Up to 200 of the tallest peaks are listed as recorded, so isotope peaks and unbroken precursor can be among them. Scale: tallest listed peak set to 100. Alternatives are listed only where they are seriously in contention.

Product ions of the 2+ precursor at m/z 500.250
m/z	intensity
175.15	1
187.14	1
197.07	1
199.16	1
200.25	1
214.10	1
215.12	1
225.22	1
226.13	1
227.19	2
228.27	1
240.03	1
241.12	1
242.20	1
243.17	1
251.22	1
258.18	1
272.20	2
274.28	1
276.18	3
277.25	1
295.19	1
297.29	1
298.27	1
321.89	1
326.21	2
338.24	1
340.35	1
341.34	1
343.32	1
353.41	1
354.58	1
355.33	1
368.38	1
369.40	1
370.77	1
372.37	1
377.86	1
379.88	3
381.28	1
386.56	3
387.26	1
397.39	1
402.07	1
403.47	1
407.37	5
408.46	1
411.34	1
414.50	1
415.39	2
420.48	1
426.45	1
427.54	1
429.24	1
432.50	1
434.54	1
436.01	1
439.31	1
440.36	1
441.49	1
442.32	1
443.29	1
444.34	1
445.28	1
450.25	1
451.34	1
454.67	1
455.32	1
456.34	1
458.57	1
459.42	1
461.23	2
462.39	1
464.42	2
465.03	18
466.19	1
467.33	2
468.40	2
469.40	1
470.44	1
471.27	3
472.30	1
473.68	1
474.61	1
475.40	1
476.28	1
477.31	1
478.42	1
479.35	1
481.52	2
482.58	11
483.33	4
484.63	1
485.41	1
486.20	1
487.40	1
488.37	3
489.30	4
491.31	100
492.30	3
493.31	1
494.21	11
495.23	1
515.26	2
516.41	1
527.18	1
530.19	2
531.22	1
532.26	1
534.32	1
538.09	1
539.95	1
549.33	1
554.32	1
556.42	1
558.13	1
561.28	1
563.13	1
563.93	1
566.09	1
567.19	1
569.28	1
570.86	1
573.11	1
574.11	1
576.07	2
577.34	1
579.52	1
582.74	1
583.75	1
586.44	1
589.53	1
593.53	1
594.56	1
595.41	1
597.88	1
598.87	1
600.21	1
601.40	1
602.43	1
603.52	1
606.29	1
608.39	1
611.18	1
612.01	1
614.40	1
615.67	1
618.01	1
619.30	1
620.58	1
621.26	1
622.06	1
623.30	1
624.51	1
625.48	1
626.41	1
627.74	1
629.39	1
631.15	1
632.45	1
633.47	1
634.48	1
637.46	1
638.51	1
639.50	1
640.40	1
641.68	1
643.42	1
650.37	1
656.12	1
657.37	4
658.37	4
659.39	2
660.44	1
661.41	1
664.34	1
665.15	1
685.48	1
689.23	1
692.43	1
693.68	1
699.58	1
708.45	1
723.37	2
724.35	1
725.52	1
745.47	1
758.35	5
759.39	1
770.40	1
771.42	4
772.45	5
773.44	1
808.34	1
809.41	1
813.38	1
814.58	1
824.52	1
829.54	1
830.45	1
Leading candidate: QLTYSMTR
Assignment confidence: high, 99%
PTMs: none
Molecular formula: C42H70N12O14S
Calculated mass: 998.4855 Da
Cleavages seen: 5 of 7
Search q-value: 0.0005
Fragment annotation:
ion	m/z
y2	276.18
y6^2	379.88
y3	407.37
y3+i	408.46
b4-H2O	488.37
b4-NH3	489.30
precursor-H2O^2	491.31
y4	494.21
y4+i	495.23
y5	657.37
y6	758.35
y6+i	759.39

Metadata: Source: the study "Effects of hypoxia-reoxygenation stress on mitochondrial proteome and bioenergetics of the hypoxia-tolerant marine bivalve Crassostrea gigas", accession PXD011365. Sample from Magallana gigas. Experimental condition: material: gill mitochondria; extract: phosphoprotein-enriched mitochondrial proteins. The peptides result from digestion with trypsin. Fragment tolerance: 0.5 m/z.